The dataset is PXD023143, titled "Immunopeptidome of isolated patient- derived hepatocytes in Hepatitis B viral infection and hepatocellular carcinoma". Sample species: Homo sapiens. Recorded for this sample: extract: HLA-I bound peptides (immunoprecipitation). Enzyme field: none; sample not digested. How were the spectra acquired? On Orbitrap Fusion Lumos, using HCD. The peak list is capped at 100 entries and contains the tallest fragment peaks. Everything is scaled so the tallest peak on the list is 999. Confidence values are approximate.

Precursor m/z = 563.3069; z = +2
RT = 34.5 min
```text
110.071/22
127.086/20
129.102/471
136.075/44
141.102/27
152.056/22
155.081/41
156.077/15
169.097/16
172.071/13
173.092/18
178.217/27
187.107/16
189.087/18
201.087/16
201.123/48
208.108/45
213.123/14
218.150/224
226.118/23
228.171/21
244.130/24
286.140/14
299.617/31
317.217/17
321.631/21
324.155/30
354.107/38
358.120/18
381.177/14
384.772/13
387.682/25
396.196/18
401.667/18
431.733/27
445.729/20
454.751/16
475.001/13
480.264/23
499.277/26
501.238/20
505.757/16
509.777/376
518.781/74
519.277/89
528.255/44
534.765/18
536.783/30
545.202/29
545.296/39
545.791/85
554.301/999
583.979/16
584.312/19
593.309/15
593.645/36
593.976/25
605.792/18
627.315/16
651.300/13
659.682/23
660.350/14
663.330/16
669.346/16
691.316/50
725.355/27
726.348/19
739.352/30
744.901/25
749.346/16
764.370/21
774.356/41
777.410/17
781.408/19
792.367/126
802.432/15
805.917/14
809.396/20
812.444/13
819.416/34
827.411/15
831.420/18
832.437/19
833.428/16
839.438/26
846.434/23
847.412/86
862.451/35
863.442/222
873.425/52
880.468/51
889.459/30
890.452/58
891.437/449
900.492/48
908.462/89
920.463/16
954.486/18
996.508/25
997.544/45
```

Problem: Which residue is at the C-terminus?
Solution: Alanine, i.e. A.

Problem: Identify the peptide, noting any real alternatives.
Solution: QPYRYTVKA
Certainty: almost certain, 99%
Close rivals: none

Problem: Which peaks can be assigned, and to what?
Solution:
* 218.150 = y2
* 317.217 = y3
* 900.492 = y7
* 997.544 = y8
* 499.277 = y8^2
* 226.118 = b2
* 809.396 = b6
* 908.462 = b7
* 518.781 = b8^2
* 201.123 = y2-17
* 208.108 = b2-18
* 528.255 = b4-17
* 691.316 = b5-17
* 792.367 = b6-17
* 396.196 = b6-18^2
* 890.452 = b7-18
* 891.437 = b7-17
* 445.729 = b7-18^2
* 509.777 = b8-18^2
* 880.468 = a7
* 554.301 = precursor-18^2
* 228.171 = internal VK
* 136.075 = imm. Y

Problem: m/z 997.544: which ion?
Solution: Peak m/z 997.544 -> y8: the last 8 residues (PYRYTVKA), charge 1+.

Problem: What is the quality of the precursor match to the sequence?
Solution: Error +1.2 ppm vs. calculated m/z 563.3062.

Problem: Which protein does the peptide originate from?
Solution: Integrin beta-4 (ITGB4, P16144), residues 1292 to 1300.